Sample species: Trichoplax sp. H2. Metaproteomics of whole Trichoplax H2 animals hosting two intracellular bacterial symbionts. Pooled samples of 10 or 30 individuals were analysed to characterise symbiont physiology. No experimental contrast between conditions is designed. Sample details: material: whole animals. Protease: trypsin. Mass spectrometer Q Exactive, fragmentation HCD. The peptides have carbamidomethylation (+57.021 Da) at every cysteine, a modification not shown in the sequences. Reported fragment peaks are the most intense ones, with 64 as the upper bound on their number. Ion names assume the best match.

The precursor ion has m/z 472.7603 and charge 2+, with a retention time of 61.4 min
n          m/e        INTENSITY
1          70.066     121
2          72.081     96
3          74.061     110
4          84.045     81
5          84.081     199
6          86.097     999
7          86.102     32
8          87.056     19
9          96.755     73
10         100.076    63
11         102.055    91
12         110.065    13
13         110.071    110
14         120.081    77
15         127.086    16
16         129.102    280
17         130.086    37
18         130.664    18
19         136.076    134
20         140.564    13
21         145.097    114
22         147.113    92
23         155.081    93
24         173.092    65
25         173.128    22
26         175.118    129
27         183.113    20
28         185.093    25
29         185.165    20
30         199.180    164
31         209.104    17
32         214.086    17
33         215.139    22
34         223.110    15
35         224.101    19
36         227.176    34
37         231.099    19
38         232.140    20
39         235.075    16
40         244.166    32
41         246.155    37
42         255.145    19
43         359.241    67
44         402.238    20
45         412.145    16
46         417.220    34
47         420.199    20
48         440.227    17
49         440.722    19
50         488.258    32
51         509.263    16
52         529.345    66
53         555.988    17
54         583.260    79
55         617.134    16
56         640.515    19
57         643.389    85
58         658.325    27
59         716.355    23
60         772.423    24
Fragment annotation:
74.061: imm T
84.045: imm E-H2O
86.097: imm L/I
87.056: imm N
102.055: imm E
145.097: a2
155.081: b2-H2O
173.092: b2
175.118: y1
199.180: int. II-CO
227.176: int. II
231.099: int. TE
246.155: y2
359.241: y3
529.345: y5
643.389: y6
772.423: y7
Plausible peptides:
1. ATENGIIAR	99%
Modified residues: none; Calculated mass: 943.5087 Da; Matched intensity: 52%; Bond coverage: 6 of 8; From protein: Aminopeptidase (TRIADDRAFT_63982, B3S0G5)